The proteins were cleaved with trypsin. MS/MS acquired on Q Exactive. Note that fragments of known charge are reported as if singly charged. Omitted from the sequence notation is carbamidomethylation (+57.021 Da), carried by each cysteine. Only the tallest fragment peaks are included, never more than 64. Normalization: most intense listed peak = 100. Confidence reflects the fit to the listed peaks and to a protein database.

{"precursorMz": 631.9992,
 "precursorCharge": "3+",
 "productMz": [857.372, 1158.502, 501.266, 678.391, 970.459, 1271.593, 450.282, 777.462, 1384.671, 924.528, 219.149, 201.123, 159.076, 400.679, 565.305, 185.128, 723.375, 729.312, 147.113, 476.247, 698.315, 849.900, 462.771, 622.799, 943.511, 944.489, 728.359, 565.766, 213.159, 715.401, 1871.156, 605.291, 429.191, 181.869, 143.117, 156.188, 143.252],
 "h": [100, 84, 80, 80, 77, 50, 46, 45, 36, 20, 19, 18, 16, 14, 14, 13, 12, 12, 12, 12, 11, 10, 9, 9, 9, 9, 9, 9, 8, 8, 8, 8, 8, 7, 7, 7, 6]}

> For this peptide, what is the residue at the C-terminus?
Lysine, i.e. K.

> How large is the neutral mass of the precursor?
1892.976 Da, calculated as (m/z − 1.00728) × 3.

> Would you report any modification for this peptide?
None to report.

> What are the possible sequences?
RDDNIDAGLFVLDFRK
Reliability: almost certain, 99%
Alternative assignments: none

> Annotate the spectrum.
147.113 is y1, 213.159 is internal VL, 400.679 is b7++, 429.191 is b8++, 450.282 is y3, 462.771 is y7++, 565.305 is y4, 678.391 is y5, 729.312 is b6, 777.462 is y6, 857.372 is b8, 924.528 is y7, 970.459 is b9

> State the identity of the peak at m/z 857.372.
Ion b8 is the peak at m/z 857.372: the first 8 residues (RDDNIDAG), charge 1+.